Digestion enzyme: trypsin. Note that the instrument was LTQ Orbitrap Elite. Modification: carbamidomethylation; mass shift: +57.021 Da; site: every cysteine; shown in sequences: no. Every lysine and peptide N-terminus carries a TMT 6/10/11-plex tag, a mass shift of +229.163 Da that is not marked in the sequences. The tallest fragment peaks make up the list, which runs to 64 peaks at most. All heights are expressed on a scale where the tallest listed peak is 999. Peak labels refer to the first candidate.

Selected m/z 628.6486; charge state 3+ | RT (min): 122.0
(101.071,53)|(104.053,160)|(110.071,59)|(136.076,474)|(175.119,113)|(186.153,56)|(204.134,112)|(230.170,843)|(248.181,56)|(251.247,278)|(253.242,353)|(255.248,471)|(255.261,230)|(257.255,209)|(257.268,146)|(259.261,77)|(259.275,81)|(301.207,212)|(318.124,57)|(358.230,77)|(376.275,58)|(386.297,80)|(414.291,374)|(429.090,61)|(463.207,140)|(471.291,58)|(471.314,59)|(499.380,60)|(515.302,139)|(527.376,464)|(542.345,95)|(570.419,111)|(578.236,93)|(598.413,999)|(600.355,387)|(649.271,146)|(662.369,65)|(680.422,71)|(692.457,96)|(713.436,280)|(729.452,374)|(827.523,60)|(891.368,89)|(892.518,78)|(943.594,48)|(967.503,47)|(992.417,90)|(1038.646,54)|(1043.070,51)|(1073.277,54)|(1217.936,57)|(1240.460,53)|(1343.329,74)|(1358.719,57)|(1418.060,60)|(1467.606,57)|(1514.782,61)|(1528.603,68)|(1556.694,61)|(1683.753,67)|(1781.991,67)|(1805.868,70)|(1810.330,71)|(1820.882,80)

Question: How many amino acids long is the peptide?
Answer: Residue count: 14.

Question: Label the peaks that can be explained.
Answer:
mz,ion
175.119,y1+ +R
463.207,y3+ +QC
578.236,y4+ +D
649.271,y5+ +A
891.368,y7+ +NQ
992.417,y8+ +T
301.207,b1+ +A
414.291,b2+ +L
527.376,b3+ +L
598.413,b4+ +A
729.452,b5+ +M
892.518,b6+ +Y
318.124,y2-NH3+
386.297,a2+
499.380,a3+
570.419,a4+
101.071,immonium Q
104.053,immonium M
136.076,immonium Y
230.170,intact tag

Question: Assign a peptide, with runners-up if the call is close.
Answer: ALLAMYTNQADQCR
Estimated probability: 0.99

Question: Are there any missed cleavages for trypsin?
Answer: Missed cleavages: none.

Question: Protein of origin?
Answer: Signal recognition particle subunit SRP72 (A0A3Q2G8N8), residues 307 to 320.

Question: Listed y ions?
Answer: y1, y3, y4, y5, y7 and y8.